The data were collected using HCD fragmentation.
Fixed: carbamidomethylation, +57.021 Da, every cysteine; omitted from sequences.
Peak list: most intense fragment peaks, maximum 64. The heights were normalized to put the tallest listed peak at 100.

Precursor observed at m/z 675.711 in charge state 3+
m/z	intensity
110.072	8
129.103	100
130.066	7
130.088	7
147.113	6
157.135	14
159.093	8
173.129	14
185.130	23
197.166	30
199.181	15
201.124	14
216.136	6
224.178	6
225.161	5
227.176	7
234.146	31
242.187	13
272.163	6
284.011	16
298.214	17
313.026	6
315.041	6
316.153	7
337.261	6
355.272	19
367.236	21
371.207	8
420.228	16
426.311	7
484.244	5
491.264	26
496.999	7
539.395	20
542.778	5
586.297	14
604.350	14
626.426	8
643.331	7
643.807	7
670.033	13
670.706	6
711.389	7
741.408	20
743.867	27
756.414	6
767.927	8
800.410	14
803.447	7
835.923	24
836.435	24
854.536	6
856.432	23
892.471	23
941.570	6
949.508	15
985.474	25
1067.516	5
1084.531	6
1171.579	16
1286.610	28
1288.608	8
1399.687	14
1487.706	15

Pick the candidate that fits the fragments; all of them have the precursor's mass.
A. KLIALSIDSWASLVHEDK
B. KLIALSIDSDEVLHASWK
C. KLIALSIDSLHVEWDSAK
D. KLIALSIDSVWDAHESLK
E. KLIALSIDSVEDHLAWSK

(E)
For the b and y ions, the match counts are 19 for A, 25 for B, 20 for C, 20 for D and 29 for E.

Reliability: 99%
Ions assigned:
  110.072 imm. H
  129.103 y1-18
  130.088 y1-17
  147.113 y1
  157.135 int. IA-28
  159.093 imm. W
  173.129 int. LS-28
  185.130 int. IA
  199.181 int. LI-28
  201.124 int. LS
  216.136 y2-18
  224.178 b2-18
  225.161 b2-17
  227.176 int. LI
  234.146 y2
  242.187 b2
  272.163 int. ALS
  298.214 int. LIA
  316.153 int. SID
  337.261 b3-18
  355.272 b3
  371.207 y6(2+)
  420.228 y3
  426.311 b4
  484.244 y8-18(2+)
  491.264 y4
  539.395 b5
  542.778 y9(2+)
  586.297 y10(2+)
  604.350 y5
  626.426 b6
  643.807 y11(2+)
  670.033 prec-17(3+)
  711.389 b13(2+)
  741.408 y6
  743.867 y13(2+)
  767.927 b14(2+)
  800.410 y14(2+)
  803.447 b15(2+)
  835.923 y15(2+)
  854.536 b8
  856.432 y7
  892.471 y16(2+)
  941.570 b9
  985.474 y8
  1067.516 y9-17
  1171.579 y10
  1286.610 y11
  1399.687 y12